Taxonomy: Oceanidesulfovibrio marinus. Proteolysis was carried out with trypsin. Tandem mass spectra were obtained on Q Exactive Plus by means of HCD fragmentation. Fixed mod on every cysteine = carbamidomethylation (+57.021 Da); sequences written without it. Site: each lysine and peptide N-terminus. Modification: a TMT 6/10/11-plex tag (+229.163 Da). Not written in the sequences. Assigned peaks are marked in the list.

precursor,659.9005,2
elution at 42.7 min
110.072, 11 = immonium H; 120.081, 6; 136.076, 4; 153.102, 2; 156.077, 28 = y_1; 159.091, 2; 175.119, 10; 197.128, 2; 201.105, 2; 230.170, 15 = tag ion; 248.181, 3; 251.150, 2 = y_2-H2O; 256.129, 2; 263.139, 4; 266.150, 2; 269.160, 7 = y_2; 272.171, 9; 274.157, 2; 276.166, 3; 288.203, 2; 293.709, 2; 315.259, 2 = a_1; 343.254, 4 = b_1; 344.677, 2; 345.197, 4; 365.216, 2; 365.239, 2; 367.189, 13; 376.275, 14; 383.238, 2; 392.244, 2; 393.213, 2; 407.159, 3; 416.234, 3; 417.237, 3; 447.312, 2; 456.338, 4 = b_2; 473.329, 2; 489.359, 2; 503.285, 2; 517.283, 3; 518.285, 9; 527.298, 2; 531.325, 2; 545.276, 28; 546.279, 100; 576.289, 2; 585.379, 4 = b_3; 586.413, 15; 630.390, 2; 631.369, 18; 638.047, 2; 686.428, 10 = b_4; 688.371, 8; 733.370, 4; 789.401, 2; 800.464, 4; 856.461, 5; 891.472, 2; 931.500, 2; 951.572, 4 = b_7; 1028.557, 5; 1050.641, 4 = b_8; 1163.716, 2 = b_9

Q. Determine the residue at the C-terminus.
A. Residue: histidine (H).

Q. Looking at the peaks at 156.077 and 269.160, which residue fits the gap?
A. The gap equals 113.083 and corresponds to leucine or isoleucine (L/I), which has a residue mass of 113.084.

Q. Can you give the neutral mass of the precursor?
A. 1317.786 Da, where the mass equals 2 times (m/z − 1.00728).

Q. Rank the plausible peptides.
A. LLETPPAVIH
Match probability: 0.99

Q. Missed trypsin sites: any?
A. Missed cleavages: none.

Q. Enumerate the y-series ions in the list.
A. y1 and y2.

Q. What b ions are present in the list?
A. b1, b2, b3, b4, b7, b8 and b9.

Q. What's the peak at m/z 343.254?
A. It is b_1 at m/z 343.254: the first residue (L), charge 1+.